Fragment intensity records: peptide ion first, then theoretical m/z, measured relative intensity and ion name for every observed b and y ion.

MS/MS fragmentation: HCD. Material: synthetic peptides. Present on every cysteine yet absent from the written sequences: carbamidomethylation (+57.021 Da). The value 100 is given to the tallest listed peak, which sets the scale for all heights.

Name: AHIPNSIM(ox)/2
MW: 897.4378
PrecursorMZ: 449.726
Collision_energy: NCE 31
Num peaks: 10
166.053 100 y1
209.103 56 b2
279.137 7 y2
310.661 2 b6++
322.187 81 b3
367.203 2 b7++
533.283 5 b5
577.265 2 y5
620.315 22 b6
733.399 4 b7

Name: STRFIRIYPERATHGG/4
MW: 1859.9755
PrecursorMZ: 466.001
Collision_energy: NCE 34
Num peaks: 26
133.061 54 y2
186.087 3 y4++
189.087 4 b2
270.120 11 y3
299.656 9 y6++
345.188 5 b3
371.167 3 y4
381.224 16 b6++
412.704 14 y8++
437.767 7 b7++
442.204 5 y5
473.933 21 b11+++
492.257 6 b4
494.236 8 y9++
497.612 8 b12+++
506.272 4 y13+++
519.298 35 b8++
531.295 100 b13+++
550.778 1 y10++
558.306 2 y14+++
576.981 35 b14+++
605.341 5 b5
632.346 19 b10++
758.905 2 y13++
796.439 5 b13++
824.401 7 y8

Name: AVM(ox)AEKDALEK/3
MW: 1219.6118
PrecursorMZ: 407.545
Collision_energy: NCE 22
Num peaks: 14
147.113 3 y1
171.113 12 b2
276.155 2 y2
318.148 3 b3
352.203 2 y6++
389.239 2 y3
452.243 13 y8++
460.277 2 y4
518.228 1 b5
525.760 100 y9++
575.304 25 y5
703.398 2 y6
832.441 1 y7
903.478 1 y8

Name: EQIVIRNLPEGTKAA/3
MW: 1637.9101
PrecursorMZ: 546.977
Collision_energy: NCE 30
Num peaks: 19
161.092 9 y2
258.108 40 b2
289.187 12 y3
337.179 60 y7++
371.193 6 b3
390.235 3 y4
427.248 3 b7++
447.256 24 y5
528.793 24 y10++
576.299 16 y6
585.336 59 y11++
634.870 84 y12++
673.352 100 y7
691.412 83 y13++
775.438 2 b14++
786.436 3 y8
853.489 9 b7
900.479 3 y9
966.573 6 b8

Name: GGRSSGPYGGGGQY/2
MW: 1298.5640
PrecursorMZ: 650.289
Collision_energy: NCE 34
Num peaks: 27
115.050 22 b2
182.081 41 y1
271.151 18 b3
310.140 13 y2
358.183 9 b4
367.161 4 y3
381.680 4 b8++
410.191 10 b9++
424.183 2 y4
438.702 16 b10++
445.215 22 b5
467.212 20 b11++
481.204 3 y5
495.723 14 b12++
502.237 41 b6
538.226 9 y6
559.752 4 b13++
599.290 14 b7
701.289 2 y7
762.353 100 b8
798.342 5 y8
819.374 58 b9
855.363 3 y9
876.396 57 b10
933.417 50 b11
990.439 59 b12
1118.497 21 b13

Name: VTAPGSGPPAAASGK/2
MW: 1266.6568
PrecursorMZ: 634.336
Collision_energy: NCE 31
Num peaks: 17
201.123 4 b2
204.134 2 y2
291.166 4 y3
349.695 2 y8++
362.203 3 y4
433.241 3 y5
498.759 100 y12++
504.278 1 y6
534.278 24 y13++
570.288 1 b7
601.330 5 y7
698.383 18 y8
755.405 13 y9
842.437 11 y10
899.458 17 y11
996.511 26 y12
1067.548 3 y13

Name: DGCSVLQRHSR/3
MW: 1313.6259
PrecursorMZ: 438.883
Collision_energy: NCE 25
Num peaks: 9
173.056 7 b2
278.159 2 y4++
333.086 7 b3
342.188 4 y5++
398.730 19 y6++
448.265 18 y7++
491.781 100 y8++
571.796 40 y9++
600.307 11 y10++

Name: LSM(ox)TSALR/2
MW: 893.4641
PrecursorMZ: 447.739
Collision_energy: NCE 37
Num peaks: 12
175.119 37 y1
201.123 13 b2
223.640 2 y4++
288.203 11 y2
347.681 2 y6++
348.159 1 b3
359.240 19 y3
391.197 1 y7++
446.272 62 y4
547.320 100 y5
694.355 14 y6
781.387 20 y7

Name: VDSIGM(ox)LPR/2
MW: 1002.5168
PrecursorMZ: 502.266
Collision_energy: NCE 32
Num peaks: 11
175.119 4 y1
215.103 42 b2
272.172 13 y2
302.135 22 b3
351.702 2 y6++
385.256 6 y3
532.291 7 y4
589.313 100 y5
702.397 16 y6
789.429 55 y7
904.456 38 y8